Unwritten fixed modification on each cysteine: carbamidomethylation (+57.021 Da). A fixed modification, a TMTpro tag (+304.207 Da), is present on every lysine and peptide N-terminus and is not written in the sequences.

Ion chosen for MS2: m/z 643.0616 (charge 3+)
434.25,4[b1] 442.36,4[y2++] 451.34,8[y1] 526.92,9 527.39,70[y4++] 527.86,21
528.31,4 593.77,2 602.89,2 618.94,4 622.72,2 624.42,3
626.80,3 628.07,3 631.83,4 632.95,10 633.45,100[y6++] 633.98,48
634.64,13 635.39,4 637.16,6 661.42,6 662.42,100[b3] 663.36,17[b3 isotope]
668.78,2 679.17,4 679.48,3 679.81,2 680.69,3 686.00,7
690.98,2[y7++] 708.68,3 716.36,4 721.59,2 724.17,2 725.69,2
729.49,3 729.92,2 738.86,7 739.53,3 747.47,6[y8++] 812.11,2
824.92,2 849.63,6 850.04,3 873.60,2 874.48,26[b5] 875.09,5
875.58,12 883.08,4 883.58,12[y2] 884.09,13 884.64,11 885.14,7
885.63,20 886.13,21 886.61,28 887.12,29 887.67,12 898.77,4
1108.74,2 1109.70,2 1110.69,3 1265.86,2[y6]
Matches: {"ELDPDGLKK": "99%"}
PTMs: only the fixed ones | Molecular formula: C68[13C]21H150N14[15N]6O25 | Mass error: +1.1 ppm | Share of listed intensity explained: 48% | Stretches of unproven order: P4-D5, G6-L7

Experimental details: Species of origin: Macaca mulatta. Recorded for this sample: run type: fraction series; material: seminal fluid; mixed conditions: pre-THC, moderate THC, heavy THC and post-discontinuation samples plus pooled reference. The proteins had been digested by trypsin. Instrument: Orbitrap Fusion. Fragment m/z values are accurate only to about 0.5.